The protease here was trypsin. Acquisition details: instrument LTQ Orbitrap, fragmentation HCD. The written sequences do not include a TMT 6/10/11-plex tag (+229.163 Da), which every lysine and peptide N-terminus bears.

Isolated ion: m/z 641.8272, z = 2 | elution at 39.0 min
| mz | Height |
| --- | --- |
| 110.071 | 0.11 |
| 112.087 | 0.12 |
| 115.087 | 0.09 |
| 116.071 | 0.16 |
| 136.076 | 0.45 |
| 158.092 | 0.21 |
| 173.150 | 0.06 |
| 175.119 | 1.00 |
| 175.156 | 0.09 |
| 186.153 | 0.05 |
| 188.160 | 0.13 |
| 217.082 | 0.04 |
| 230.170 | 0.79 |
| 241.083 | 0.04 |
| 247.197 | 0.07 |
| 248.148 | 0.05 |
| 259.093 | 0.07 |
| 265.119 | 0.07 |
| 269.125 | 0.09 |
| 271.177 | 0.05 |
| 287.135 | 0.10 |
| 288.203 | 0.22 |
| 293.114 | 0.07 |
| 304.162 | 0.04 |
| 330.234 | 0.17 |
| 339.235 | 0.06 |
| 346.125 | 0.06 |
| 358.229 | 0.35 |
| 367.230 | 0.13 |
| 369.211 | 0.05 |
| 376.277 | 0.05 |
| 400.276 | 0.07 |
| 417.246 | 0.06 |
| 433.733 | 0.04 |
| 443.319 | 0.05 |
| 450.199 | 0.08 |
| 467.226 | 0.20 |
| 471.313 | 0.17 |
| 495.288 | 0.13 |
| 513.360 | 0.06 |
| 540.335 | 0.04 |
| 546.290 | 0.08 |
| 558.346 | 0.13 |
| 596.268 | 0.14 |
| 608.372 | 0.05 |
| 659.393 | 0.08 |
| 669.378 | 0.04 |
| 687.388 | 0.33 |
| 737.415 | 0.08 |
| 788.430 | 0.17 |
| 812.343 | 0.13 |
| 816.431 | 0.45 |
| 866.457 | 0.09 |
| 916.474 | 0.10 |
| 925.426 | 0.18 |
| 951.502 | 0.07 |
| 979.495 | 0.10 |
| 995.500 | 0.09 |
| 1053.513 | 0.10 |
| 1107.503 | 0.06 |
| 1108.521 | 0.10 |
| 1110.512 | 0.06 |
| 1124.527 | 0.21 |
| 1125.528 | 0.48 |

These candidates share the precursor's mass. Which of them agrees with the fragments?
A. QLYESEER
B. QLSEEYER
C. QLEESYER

B, which is QLSEEYER.

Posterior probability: 99%
Interpreted peaks: 112.087 -> imm(R-NH3) | 136.076 -> imm(Y) | 158.092 -> y1-NH3+ | 175.119 -> y1+ | 217.082 -> internal SE | 230.170 -> tag ion | 241.083 -> internal EE-H2O | 259.093 -> internal EE | 265.119 -> internal EY-CO | 287.135 -> y2-NH3+ | 293.114 -> internal EY | 304.162 -> y2+ | 330.234 -> a1+ | 346.125 -> internal SEE | 358.229 -> b1+ | 443.319 -> a2+ | 450.199 -> y3-NH3+ | 467.226 -> y3+ | 471.313 -> b2+ | 540.335 -> b3-H2O+ | 558.346 -> b3+ | 596.268 -> y4+ | 659.393 -> a4+ | 669.378 -> b4-H2O+ | 687.388 -> b4+ | 788.430 -> a5+ | 812.343 -> y6+ | 816.431 -> b5+ | 925.426 -> y7+ | 951.502 -> a6+ | 979.495 -> b6+
Likely interfering peptide: HQLEEELR, 2+, precursor 641.85. Ions: 288.203 -> y2+ | 417.246 -> y3+ | 495.288 -> b2+ | 546.290 -> y4+ | 608.372 -> b3+ | 737.415 -> b4+ | 866.457 -> b5+ | 916.474 -> y7+ | 995.500 -> b6+